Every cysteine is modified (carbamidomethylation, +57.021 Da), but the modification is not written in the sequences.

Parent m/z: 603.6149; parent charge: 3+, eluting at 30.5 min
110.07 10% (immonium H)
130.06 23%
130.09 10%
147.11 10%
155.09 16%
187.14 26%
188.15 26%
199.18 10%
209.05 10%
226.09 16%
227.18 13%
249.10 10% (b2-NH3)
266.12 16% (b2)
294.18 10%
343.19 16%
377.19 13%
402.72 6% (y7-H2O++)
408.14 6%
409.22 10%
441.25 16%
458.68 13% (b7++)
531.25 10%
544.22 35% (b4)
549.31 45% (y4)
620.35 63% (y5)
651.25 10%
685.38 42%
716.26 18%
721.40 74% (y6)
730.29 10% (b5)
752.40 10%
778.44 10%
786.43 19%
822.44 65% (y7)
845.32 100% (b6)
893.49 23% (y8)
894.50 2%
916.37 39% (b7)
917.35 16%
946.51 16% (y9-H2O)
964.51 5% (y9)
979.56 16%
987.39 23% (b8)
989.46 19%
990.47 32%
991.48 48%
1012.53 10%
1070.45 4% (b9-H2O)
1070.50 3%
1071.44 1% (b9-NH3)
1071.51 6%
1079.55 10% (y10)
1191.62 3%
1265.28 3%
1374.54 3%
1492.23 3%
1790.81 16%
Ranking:
  HQYDWDAATTANFLR - 0.99
Monoisotopic mass: 1807.8278 Da
Precursor mass error: -2.7 ppm
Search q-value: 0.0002
Protein: Xylose isomerase (LOC101511586, A0A1S2YP92)
Position in protein: 284-298
Species: Cicer arietinum
Neutral mass: 1807.823 Da
Order taken from the database: H1-Q2, Y3-D4, N12-R15

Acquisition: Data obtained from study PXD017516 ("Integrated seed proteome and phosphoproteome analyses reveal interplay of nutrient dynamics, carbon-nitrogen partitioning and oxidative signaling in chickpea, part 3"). Sample species: Cicer arietinum. The sample: material: seed; extract: TiO2 phosphopeptide enrichment. The protein sample was treated with trypsin for digestion. The data come from TripleTOF 6600.